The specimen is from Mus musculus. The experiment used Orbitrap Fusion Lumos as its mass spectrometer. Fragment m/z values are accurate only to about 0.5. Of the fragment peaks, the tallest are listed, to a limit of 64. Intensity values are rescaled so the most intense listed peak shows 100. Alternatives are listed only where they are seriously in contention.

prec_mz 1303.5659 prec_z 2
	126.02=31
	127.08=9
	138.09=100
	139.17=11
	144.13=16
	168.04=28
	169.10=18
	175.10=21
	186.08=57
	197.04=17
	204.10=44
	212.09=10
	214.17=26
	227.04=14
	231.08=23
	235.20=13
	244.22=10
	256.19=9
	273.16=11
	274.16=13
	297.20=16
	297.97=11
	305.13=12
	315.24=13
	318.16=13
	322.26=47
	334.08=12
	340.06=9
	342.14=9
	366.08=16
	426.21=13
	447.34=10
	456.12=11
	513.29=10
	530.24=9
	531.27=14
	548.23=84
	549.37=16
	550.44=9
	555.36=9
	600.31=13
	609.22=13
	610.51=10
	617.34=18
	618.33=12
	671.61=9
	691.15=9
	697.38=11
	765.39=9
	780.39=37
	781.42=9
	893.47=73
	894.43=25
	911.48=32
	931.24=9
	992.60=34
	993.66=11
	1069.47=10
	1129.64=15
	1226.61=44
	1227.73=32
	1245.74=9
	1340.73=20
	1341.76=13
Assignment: NVTESSSFSGGDNPHVLYS[Phospho]PEFR
How sure: 0.98
Competing matches: nothing close
PTMs: phosphorylation on S19
Calculated monoisotopic mass: 2605.1122 Da
Error: +1.9 ppm
Explained intensity: 55%
Cleavages seen: 6 of 22
Ion assignments: 175.10 is y1, 322.26 is y2, 548.23 is y4, 214.17 is b2, 315.24 is b3, 531.27 is b5, 305.13 is y2-NH3, 530.24 is y4-H2O, 617.34 is y5-H3PO4, 697.38 is y5-H2O, 780.39 is y6-H3PO4, 893.47 is y7-H3PO4, 992.60 is y8-H3PO4, 1129.64 is y9-H3PO4, 1226.61 is y10-H3PO4, 1340.73 is y11-H3PO4, 197.04 is b2-NH3, 297.20 is b3-H2O, 426.21 is b4-H2O, 513.29 is b5-H2O, 600.31 is b6-H2O, 186.08 is a2, 911.48 is a9, 549.37 is y4 M+1, 781.42 is y6-H3PO4 M+1, 894.43 is y7-H3PO4 M+1, 993.66 is y8-H3PO4 M+1, 1341.76 is y11-H3PO4 M+1